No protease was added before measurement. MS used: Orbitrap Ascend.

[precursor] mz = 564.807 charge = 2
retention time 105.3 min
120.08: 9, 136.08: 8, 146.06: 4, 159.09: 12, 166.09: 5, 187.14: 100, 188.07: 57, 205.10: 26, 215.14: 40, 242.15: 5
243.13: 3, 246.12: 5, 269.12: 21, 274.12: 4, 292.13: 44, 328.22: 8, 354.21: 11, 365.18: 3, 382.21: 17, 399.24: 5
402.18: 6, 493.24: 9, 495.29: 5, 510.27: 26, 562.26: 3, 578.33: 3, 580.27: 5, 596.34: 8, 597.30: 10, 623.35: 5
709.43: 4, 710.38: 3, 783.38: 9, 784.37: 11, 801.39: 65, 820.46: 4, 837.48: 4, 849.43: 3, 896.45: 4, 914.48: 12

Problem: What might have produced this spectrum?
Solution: TILPGNLQSW
Confidence: 99%

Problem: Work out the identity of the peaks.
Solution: a2 (187.14) | y7 (801.39) | y2 (292.13) | b2 (215.14) | y1 (205.10) | internal PGNLQ (510.27) | internal PGN (269.12) | internal LPGN (382.21) | W immonium (159.09) | y8 (914.48) | y7-NH3 (784.37) | internal PGNLQS (597.30) | y7-H2O (783.38) | b6 (596.34) | b3 (328.22) | y3-H2O (402.18) | internal LQ (242.15) | y2-H2O (274.12) | b8-NH3 (820.46) | b8 (837.48) | b7 (709.43) | b6-H2O (578.33)

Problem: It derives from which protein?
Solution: Zinc finger protein with KRAB and SCAN domains 3 (ZKSCAN3, Q9BRR0), residues 96 to 105 (shared; other genes: 1).